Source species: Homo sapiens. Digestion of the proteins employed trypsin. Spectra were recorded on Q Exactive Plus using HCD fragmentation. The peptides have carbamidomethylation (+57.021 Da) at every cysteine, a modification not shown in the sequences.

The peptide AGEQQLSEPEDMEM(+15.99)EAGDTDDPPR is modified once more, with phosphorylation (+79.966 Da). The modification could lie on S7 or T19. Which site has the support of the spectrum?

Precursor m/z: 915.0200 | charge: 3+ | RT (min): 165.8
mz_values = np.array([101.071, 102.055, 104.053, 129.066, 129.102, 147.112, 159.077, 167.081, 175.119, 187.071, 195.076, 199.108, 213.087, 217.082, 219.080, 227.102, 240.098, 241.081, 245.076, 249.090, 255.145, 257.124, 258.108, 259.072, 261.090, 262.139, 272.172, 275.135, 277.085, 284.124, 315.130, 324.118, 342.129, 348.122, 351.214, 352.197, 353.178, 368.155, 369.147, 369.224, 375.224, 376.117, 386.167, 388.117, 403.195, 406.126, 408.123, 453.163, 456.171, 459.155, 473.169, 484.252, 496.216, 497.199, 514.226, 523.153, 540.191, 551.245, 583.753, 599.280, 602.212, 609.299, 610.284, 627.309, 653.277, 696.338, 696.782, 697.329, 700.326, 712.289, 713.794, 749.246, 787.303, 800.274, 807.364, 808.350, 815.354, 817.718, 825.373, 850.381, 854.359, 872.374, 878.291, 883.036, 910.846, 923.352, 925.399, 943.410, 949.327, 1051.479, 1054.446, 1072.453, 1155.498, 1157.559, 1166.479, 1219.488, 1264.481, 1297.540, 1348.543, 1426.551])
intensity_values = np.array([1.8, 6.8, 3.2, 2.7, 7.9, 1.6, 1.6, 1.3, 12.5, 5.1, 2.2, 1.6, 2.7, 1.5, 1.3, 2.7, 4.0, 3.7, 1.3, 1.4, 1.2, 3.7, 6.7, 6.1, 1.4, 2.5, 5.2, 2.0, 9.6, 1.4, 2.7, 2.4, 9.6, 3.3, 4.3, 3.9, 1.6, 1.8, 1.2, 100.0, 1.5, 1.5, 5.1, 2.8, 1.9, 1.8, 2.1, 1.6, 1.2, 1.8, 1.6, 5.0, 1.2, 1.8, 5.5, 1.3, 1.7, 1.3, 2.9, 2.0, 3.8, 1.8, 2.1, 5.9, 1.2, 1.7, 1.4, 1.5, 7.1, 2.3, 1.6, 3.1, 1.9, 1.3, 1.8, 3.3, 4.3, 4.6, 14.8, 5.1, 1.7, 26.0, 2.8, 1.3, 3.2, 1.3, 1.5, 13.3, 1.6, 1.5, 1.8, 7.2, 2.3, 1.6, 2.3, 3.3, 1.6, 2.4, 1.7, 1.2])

When tested against y8 at 872.374, y9 at 943.410 and y10 at 1072.453, the placement at S7 holds and the placement at T19 does not. The modification is on S7: AGEQQLS(+79.97)EPEDMEM(+15.99)EAGDTDDPPR.

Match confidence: near certain
Fragment ions: a2 101.071 | Imm-E 102.055 | Imm-M 104.053 | b2 129.066 | internal GE-CO 159.077 | y1 175.119 | internal GE 187.071 | internal EP-CO 199.108 | internal DP 213.087 | internal DT 217.082 | internal EP 227.102 | b3-H2O 240.098 | internal ED 245.076 | internal EM(+15.99)-CO 249.090 | y2-NH3 255.145 | internal QQ 257.124 | b3 258.108 | internal ME 261.090 | y2 272.172 | internal EM(+15.99) 277.085 | internal GEQ 315.130 | internal PED-H2O 324.118 | internal PED 342.129 | internal M(+15.99)EA 348.122 | y3-H2O 351.214 | y3-NH3 352.197 | b4-H2O 368.155 | y3 369.224 | internal EDM 376.117 | b4 386.167 | internal EM(+15.99)E-H2O 388.117 | internal EM(+15.99)E 406.126 | internal MEM(+15.99) 408.123 | internal PEDM 473.169 | y4 484.252 | b5-H2O 496.216 | b5-NH3 497.199 | b5 514.226 | internal DMEM(+15.99) 523.153 | y5 599.280 | internal PEDME 602.212 | b6-H2O 609.299 | b6-NH3 610.284 | b6 627.309 | y6 700.326 | internal PEDMEM(+15.99) 749.246 | y7 815.354 | b8-H3PO4 825.373 | y8-H2O 854.359 | y8 872.374 | y16++ 910.846 | b8 923.352 | y9-H2O 925.399 | y9 943.410 | b10-H3PO4 1051.479 | y10-H2O 1054.446 | y10 1072.453 | y11-CH4SO 1155.498 | y11 1219.488 | b11 1264.481 | b12-H3PO4 1297.540 | y12 1348.543